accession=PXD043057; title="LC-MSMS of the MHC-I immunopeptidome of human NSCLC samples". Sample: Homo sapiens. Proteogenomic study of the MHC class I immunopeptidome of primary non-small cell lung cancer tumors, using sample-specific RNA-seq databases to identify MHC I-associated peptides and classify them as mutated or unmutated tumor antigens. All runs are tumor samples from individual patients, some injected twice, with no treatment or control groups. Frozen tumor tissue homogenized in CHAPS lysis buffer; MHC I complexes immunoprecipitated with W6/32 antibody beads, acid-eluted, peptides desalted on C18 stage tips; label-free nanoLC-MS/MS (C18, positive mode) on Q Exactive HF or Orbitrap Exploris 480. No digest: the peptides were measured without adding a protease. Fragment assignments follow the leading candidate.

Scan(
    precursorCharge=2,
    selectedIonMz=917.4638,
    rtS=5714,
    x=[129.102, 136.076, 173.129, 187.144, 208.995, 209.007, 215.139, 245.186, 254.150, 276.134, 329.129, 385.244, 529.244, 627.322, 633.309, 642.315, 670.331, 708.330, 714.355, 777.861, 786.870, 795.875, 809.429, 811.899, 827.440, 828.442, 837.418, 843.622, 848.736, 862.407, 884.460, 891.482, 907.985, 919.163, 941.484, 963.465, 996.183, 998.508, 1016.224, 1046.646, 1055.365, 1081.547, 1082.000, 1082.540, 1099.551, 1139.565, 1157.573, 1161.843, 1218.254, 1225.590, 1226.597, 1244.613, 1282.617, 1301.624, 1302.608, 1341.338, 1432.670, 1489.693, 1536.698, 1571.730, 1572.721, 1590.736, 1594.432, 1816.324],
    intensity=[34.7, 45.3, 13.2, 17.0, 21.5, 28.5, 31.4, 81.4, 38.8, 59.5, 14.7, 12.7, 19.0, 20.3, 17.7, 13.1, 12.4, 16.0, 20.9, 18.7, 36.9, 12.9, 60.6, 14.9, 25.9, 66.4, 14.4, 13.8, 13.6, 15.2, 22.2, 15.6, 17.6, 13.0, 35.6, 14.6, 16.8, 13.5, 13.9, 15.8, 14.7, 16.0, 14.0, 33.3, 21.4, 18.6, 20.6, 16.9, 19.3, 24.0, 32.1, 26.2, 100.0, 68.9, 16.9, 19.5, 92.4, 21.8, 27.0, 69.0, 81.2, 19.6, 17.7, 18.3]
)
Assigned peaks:
245.186: y2
276.134: b2
627.322: b5
714.355: b6
827.440: b7
884.460: b8
941.484: b9
998.508: b10
1099.551: b11
385.244: y4-H2O
809.429: b7-H2O
1081.547: b11-H2O
1225.590: b13-H2O
1282.617: b14-H2O
1571.730: b17-H2O
1572.721: b17-NH3
187.144: internal LT-CO
215.139: internal LT
1226.597: b13-H2O iso1
Shortlist:
1) FQLTHSLGGGTGSGMGTLL: near certain, 99%
Chemical formula: C79H128N22O26S; Calculated mass: 1832.9091 Da; Error: +2.2 ppm; Explained intensity: 41%; Backbone bonds with an ion: 9 of 18; Neutral mass: 1832.913 Da; Order taken from the database: F1-Q2, L3-H5, G12-T17